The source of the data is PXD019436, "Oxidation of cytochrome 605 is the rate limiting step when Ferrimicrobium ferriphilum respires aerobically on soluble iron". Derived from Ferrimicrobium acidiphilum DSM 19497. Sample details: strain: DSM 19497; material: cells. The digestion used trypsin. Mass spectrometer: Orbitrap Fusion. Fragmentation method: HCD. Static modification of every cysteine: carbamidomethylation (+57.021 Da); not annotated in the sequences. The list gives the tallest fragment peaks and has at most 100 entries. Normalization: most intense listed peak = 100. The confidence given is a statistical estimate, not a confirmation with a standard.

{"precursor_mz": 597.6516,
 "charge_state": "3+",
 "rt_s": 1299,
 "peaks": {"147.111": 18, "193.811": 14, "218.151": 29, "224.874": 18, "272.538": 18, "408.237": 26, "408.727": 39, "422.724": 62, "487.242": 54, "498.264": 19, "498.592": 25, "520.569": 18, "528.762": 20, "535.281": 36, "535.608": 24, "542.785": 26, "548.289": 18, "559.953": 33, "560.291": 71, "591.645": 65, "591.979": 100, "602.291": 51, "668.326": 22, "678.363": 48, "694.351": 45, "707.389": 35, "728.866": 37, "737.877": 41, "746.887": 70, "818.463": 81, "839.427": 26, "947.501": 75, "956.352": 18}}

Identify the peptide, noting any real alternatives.
1. LGQHGTIHETEIASVAK | 0.99

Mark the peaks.
mz,ion
147.111,y1
218.151,y2
818.463,y8
947.501,y9
542.785,y10²⁺
678.363,y13²⁺
746.887,y14²⁺
498.264,y14³⁺
839.427,y16²⁺
559.953,y16³⁺
707.389,b7
422.724,b8²⁺
487.242,b9²⁺
602.291,b11²⁺
694.351,b13²⁺
737.877,b14²⁺
528.762,b10-H2O²⁺
728.866,b14-H2O²⁺
591.645,precursor-H2O³⁺
591.979,precursor-NH3³⁺